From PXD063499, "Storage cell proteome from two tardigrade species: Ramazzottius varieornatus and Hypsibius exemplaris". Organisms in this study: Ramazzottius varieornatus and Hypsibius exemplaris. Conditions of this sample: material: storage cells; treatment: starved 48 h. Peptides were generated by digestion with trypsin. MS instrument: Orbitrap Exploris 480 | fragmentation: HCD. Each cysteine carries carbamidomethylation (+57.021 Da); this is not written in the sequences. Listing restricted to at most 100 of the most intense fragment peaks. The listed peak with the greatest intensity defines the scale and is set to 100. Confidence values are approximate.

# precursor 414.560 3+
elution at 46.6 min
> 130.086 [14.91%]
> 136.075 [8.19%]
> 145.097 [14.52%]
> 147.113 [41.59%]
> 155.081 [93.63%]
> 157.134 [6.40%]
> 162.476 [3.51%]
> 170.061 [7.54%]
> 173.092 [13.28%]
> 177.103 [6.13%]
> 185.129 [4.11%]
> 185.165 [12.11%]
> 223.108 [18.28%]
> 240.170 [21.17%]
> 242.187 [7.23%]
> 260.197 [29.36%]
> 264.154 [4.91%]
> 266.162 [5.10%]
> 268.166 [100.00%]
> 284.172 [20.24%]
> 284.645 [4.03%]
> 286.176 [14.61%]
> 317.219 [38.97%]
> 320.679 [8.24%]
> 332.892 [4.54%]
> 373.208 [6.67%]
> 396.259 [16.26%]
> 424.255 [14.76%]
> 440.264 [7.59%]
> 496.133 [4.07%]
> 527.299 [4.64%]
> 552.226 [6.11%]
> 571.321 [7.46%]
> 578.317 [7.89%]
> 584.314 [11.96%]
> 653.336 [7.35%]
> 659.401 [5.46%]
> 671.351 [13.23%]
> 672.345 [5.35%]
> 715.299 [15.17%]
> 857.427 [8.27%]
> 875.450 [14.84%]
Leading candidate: no confident match
Precursor neutral mass: 1240.658 Da